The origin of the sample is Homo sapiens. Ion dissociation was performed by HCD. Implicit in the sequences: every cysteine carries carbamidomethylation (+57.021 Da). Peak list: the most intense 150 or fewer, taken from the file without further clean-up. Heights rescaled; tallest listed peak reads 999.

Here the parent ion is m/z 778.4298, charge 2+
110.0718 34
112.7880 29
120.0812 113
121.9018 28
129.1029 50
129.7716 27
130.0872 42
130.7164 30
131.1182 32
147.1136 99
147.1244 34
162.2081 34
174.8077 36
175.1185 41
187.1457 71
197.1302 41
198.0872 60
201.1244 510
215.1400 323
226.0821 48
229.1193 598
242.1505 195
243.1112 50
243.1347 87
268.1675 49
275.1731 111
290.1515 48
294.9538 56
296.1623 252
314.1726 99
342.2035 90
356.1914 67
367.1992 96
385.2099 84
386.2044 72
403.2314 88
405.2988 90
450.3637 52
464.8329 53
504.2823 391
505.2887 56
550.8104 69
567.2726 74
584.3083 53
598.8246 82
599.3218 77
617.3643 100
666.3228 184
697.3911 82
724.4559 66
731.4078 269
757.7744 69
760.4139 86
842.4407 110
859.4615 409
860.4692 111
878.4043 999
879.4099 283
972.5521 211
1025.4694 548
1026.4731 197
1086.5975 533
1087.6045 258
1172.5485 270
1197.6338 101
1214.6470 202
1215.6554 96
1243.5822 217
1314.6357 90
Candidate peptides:
- DLLQNLQNITQGAK, 0.99
Molecular formula: C66H114N20O23; Taxon: Homo sapiens; Measured neutral mass: 1554.845 Da
Assignments: 229.1193: b2, 1086.5975: y10, 201.1244: a2, 859.4615: y8, 504.2823: y5, 215.1400: internal IT, 731.4078: y7, 1087.6045: y10+i, 972.5521: y9, 1214.6470: y11, 242.1505: internal LQ, 860.4692: y8+i, 275.1731: y3, 842.4407: y8-NH3, 1197.6338: y11-NH3, 617.3643: y6, 147.1136: y1, 1215.6554: y11+i, 342.2035: b3, 403.2314: y4, 598.8246: y11-H2O^2, 697.3911: b6, 599.3218: y11-H2O^2+i, 386.2044: y4-NH3, 187.1457: internal IT-CO, 356.1914: internal LQN, 505.2887: y5+i, 584.3083: b5, 129.1029: y1-H2O, 243.1112: internal QN, 130.0872: y1-NH3, 197.1302: internal IT-H2O